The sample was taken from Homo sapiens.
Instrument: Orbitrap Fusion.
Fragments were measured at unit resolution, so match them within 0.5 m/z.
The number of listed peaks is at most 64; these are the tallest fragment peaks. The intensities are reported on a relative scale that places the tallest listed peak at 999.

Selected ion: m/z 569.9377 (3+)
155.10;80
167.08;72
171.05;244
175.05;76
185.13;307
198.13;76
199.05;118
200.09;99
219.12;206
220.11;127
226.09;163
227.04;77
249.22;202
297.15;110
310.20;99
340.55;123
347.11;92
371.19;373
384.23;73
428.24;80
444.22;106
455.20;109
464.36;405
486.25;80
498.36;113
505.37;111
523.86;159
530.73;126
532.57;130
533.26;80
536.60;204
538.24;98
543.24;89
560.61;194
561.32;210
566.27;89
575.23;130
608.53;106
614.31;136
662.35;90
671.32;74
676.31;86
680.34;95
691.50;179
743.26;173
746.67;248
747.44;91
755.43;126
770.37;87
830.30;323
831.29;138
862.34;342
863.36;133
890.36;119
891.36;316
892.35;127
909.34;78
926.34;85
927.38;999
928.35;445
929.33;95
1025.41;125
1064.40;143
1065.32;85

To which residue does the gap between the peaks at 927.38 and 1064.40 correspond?
Spacing 137.02 -> histidine (H), residue mass 137.06.

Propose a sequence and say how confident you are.
TPQAFVHPSEQDGER[Label:13C(6)15N(4)]
Probability correct: 0.99

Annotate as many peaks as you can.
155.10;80 unassigned
167.08;72 y1-H2O+
171.05;244 a2+
175.05;76 unassigned
185.13;307 y1+
198.13;76 unassigned
199.05;118 b2+
200.09;99 unassigned
219.12;206 unassigned
220.11;127 unassigned
226.09;163 unassigned
227.04;77 unassigned
249.22;202 unassigned
297.15;110 y2-NH3+
310.20;99 unassigned
340.55;123 unassigned
347.11;92 unassigned
371.19;373 y3+
384.23;73 unassigned
428.24;80 unassigned
444.22;106 unassigned
455.20;109 unassigned
464.36;405 y8++
486.25;80 y4+
498.36;113 unassigned
505.37;111 unassigned
523.86;159 unassigned
530.73;126 unassigned
532.57;130 y9++
533.26;80 unassigned
536.60;204 unassigned
538.24;98 unassigned
543.24;89 unassigned
560.61;194 unassigned
561.32;210 unassigned
566.27;89 unassigned
575.23;130 unassigned
608.53;106 unassigned
614.31;136 y5+
662.35;90 unassigned
671.32;74 unassigned
676.31;86 unassigned
680.34;95 unassigned
691.50;179 y12++
743.26;173 y6+
746.67;248 unassigned
747.44;91 unassigned
755.43;126 y13++
770.37;87 unassigned
830.30;323 y7+
831.29;138 y7+ isotope
862.34;342 unassigned
863.36;133 unassigned
890.36;119 unassigned
891.36;316 unassigned
892.35;127 unassigned
909.34;78 y8-H2O+
926.34;85 unassigned
927.38;999 y8+
928.35;445 y8+ isotope
929.33;95 unassigned
1025.41;125 unassigned
1064.40;143 y9+
1065.32;85 y9+ isotope

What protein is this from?
tRNA (guanine(6)-N(2))-methyltransferase THUMP3 (THUMPD3, Q9BV44), residues 485 to 499.